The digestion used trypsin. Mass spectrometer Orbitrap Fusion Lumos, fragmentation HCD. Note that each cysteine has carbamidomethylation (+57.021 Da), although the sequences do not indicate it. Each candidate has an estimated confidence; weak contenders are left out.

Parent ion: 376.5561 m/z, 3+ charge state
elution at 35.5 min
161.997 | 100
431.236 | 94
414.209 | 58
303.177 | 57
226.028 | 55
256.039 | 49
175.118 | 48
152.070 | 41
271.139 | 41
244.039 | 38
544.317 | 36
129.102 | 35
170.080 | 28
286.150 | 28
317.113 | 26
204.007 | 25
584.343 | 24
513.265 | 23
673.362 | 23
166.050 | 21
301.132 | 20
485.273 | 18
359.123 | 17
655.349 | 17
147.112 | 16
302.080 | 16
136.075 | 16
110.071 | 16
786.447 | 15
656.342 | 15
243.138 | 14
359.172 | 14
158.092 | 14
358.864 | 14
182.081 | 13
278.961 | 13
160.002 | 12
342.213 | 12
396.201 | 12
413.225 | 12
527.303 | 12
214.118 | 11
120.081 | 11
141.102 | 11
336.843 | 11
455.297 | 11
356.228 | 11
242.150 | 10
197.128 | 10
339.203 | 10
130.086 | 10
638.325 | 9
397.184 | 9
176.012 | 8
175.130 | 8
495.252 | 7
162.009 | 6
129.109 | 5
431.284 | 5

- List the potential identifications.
  VK[+114.0429]LEIQQR
Posterior probability: 99%
Next best: n/a

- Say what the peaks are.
  y1-NH3+	158.092
y1+	175.118
y2-NH3+	286.150
y2+	303.177
b2+	342.213
y3-H2O+	413.225
y3-NH3+	414.209
y3+	431.236
b3+	455.297
internal K[+114.0429]LE	485.273
y4+	544.317
b4+	584.343
y5-H2O+	655.349
y5-NH3+	656.342
y5+	673.362
y6+	786.447

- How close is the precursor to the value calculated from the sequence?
  The m/z calculates to 376.5559, so the error is +0.5 ppm.

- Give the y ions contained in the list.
  y1, y2, y3, y4, y5 and y6.

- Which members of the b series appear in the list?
  b2, b3 and b4.

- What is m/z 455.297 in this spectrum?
  The ion at m/z 455.297 is b3+, corresponding to the first 3 residues (VKL), charge 1+.